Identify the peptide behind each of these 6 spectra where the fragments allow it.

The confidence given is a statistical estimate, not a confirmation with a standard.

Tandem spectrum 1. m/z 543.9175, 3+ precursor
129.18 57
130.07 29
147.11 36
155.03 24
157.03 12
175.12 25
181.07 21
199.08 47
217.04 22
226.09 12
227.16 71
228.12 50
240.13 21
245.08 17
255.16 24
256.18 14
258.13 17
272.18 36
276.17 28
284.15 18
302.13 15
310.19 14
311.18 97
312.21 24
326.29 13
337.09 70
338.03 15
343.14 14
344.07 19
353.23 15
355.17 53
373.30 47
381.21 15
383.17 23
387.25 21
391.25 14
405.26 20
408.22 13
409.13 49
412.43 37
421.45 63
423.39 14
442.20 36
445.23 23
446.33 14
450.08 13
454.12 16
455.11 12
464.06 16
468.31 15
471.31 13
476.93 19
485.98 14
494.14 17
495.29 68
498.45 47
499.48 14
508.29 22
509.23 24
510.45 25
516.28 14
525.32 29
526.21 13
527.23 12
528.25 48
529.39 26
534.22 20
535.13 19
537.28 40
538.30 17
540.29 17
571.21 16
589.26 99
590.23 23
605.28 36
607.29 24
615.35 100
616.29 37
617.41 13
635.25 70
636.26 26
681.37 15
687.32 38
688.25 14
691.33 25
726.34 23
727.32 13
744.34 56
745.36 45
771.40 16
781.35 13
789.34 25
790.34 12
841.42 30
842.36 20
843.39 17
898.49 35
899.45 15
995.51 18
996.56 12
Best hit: RAT(+79.97)PEPGPESGQAPR
Conf.: 99%
Modified residues: phosphorylation on T3; Molecular formula: C64H105N22O26P; Cleavages seen: 11 of 14
Annotation: 175.12 [y1] | 272.18 [y2] | 343.14 [y3] | 471.31 [y4] | 528.25 [y5] | 615.35 [y6] | 744.34 [y7] | 841.42 [y8] | 421.45 [y8^2] | 898.49 [y9] | 995.51 [y10] | 498.45 [y10^2] | 409.13 [b3] | 635.25 [b5] | 789.34 [b7] | 508.29 [b9^2] | 255.16 [y2-17] | 311.18 [b3-98] | 408.22 [b4-98] | 537.28 [b5-98] | 691.33 [b7-98] | 129.18 [a1] | 607.29 [a5] | 538.30 [b5-98 isotope] | 616.29 [y6 isotope] | 636.26 [b5 isotope] | 790.34 [b7 isotope] | 842.36 [y8 isotope] | 899.45 [y9 isotope] | 996.56 [y10 isotope]

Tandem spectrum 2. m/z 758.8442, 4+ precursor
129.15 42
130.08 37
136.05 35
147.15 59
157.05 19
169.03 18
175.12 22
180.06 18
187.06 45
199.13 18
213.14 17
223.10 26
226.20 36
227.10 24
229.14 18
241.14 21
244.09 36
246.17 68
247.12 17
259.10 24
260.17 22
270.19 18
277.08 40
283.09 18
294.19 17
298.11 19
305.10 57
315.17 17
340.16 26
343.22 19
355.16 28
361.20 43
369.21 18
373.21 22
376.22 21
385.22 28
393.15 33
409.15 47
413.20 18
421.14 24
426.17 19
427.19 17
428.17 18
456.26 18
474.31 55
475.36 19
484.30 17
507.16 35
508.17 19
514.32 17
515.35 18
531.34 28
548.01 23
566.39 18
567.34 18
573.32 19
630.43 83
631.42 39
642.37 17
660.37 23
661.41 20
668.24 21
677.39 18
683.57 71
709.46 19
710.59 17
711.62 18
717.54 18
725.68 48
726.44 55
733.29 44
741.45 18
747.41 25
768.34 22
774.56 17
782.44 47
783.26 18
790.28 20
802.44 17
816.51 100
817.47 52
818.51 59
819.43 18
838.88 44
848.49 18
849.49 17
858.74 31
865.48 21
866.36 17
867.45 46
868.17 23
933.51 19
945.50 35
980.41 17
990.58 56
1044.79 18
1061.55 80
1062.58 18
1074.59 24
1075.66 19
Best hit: DSHS(+79.97)PEGSTATYHLLGPQEEGEGVLDVK
Conf.: 45%
Alternative assignments: DSHSPEGS(+79.97)TATYHLLGPQEEGEGVLDVK (30%); DSHSPEGST(+79.97)ATYHLLGPQEEGEGVLDVK (10%)
The fragments leave the site open.
Annotation (first sequence): 147.15 [y1] | 246.17 [y2] | 361.20 [y3] | 474.31 [y4] | 573.32 [y5] | 630.43 [y6] | 816.51 [y8] | 945.50 [y9] | 1074.59 [y10] | 340.16 [b3] | 507.16 [b4] | 733.29 [b6] | 790.28 [b7] | 782.44 [b14^2] | 838.88 [b15^2] | 867.45 [b16^2] | 980.41 [b18^2] | 129.15 [y1-18] | 229.14 [y2-17] | 343.22 [y3-18] | 456.26 [y4-18] | 741.45 [y7-18] | 409.15 [b4-98] | 818.51 [b16-98^2] | 175.12 [a2] | 136.05 [imm. Y] | 475.36 [y4 isotope] | 631.42 [y6 isotope] | 817.47 [y8 isotope] | 1075.66 [y10 isotope]

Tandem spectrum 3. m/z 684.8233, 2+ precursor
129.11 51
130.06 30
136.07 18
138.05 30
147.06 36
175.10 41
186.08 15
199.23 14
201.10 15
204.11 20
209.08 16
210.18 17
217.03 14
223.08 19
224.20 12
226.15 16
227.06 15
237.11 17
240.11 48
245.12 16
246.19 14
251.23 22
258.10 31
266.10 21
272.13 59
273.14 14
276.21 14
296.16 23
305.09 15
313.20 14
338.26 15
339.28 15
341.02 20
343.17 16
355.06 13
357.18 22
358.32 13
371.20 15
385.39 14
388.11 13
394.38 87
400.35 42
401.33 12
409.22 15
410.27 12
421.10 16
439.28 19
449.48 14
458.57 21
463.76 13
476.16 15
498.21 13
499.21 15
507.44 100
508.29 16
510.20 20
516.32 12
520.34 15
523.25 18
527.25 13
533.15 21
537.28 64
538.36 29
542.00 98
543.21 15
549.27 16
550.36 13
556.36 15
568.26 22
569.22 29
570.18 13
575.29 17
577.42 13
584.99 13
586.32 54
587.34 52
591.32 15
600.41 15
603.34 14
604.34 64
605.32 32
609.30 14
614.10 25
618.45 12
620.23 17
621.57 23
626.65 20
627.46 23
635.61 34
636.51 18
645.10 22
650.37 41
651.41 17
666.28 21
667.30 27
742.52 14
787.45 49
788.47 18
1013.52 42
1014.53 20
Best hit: STS(+79.97)PEHLHKPR
Conf.: 75%
Alternative assignments: ST(+79.97)SPEHLHKPR (15%); S(+79.97)TSPEHLHKPR (10%)
The fragments leave the site open.
Annotation (first sequence): 175.10 [y1] | 272.13 [y2] | 400.35 [y3] | 537.28 [y4] | 650.37 [y5] | 787.45 [y6] | 394.38 [y6^2] | 1013.52 [y8] | 507.44 [y8^2] | 542.00 [y9-98^2] | 258.10 [b3-98] | 355.06 [b4-98] | 635.61 [p-98^2] | 401.33 [y3 isotope] | 538.36 [y4 isotope] | 651.41 [y5 isotope] | 788.47 [y6 isotope] | 1014.53 [y8 isotope]

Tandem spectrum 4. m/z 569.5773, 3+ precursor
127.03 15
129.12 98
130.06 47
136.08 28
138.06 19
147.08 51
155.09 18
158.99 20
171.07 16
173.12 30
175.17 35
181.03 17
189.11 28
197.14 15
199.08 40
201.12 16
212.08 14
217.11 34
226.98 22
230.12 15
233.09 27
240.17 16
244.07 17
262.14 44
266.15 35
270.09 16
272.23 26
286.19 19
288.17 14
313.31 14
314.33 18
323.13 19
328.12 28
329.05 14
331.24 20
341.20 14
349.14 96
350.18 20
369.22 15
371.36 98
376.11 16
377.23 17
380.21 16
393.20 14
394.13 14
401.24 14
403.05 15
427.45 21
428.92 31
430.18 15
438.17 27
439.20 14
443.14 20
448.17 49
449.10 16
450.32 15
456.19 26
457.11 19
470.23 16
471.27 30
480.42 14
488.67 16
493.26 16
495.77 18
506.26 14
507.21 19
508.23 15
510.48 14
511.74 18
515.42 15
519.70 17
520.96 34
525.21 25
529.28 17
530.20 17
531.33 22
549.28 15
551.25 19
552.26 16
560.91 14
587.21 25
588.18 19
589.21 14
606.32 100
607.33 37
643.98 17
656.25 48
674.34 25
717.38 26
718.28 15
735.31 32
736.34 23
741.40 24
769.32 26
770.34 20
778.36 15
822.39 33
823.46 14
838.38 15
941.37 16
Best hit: EDTKMS(+79.97)ISEGTVSDK
Conf.: 60%
Alternative assignments: EDT(+79.97)KMSISEGTVSDK (35%)
The fragments leave the site open.
Annotation (first sequence): 147.08 [y1] | 262.14 [y2] | 349.14 [y3] | 175.17 [y3^2] | 448.17 [y4] | 549.28 [y5] | 606.32 [y6] | 735.31 [y7] | 822.39 [y8] | 443.14 [b7^2] | 551.25 [b9^2] | 129.12 [y1-18] | 244.07 [y2-18] | 430.18 [y4-18] | 328.12 [b3-18] | 456.19 [b4-18] | 587.21 [b5-18] | 394.13 [b7-98^2] | 217.11 [a2] | 674.34 [b13-98^2 or b6-98] | 350.18 [y3 isotope] | 449.10 [y4 isotope] | 607.33 [y6 isotope] | 823.46 [y8 isotope]

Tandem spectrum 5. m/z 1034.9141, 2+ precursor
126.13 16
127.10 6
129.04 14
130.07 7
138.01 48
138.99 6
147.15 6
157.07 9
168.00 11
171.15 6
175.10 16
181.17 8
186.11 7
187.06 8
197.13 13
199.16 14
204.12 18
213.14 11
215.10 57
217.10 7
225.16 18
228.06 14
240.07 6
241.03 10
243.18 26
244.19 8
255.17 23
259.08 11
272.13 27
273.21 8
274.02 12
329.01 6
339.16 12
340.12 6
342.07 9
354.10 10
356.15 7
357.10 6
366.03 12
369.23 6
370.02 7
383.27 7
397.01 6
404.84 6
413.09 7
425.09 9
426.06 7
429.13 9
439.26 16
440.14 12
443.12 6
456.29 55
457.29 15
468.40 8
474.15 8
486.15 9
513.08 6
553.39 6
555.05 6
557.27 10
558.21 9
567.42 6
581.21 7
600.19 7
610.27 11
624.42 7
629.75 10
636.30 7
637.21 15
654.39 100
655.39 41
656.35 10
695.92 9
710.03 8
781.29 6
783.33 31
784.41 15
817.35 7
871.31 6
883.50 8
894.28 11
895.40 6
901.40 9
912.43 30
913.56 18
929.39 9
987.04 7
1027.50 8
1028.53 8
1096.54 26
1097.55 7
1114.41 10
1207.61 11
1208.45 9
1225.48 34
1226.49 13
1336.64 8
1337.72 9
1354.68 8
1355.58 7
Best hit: ELES(+79.97)GTEESDEEPTPSPR
Conf.: 55%
Alternative assignments: ELESGTEES(+79.97)DEEPTPSPR (25%); ELESGT(+79.97)EESDEEPTPSPR (20%)
The fragments leave the site open.
Annotation (first sequence): 175.10 [y1] | 272.13 [y2] | 456.29 [y4] | 557.27 [y5] | 654.39 [y6] | 783.33 [y7] | 912.43 [y8] | 1027.50 [y9] | 1114.41 [y10] | 243.18 [b2] | 157.07 [y1-18] | 255.17 [y2-17] | 439.26 [y4-17] | 636.30 [y6-18] | 1225.48 [y11-18] | 225.16 [b2-18] | 354.10 [b3-18] | 215.10 [a2] | 457.29 [y4 isotope] | 655.39 [y6 isotope] | 784.41 [y7 isotope] | 913.56 [y8 isotope]

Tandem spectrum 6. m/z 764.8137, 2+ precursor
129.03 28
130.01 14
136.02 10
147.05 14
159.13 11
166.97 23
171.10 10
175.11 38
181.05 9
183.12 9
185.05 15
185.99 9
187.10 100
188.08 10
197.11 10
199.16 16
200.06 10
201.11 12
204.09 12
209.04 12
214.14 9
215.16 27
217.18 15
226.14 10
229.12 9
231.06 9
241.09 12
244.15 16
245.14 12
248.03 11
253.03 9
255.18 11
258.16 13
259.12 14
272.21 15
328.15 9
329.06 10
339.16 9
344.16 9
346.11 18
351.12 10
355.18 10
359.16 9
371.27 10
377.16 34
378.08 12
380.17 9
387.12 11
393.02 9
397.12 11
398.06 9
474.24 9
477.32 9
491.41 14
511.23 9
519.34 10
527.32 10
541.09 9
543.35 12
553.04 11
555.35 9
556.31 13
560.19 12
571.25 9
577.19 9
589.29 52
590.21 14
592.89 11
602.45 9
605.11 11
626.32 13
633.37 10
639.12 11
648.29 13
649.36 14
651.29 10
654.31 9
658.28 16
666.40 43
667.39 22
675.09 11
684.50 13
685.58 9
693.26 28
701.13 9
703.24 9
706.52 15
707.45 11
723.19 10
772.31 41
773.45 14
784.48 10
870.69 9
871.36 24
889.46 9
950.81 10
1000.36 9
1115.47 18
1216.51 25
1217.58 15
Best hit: TLTDEVNS(+79.97)PDSDR
Conf.: 98%
Modified residues: phosphorylation on S8; Molecular formula: C57H94N17O30P; Cleavages seen: 5 of 12
Annotation: 175.11 [y1] | 377.16 [y3] | 589.29 [y5] | 215.16 [b2] | 560.19 [b5] | 474.24 [y4-18] | 658.28 [y6-98] | 772.31 [y7-98] | 871.36 [y8-98] | 1000.36 [y9-98] | 1115.47 [y10-98] | 1216.51 [y11-98] | 197.11 [b2-18] | 187.10 [a2] | 378.08 [y3 isotope] | 590.21 [y5 isotope] | 1217.58 [y11-98 isotope]

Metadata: In terms of species, the sample is from Mus musculus. Spectrometer: Orbitrap Fusion Lumos. Fragment m/z values are accurate only to about 0.5.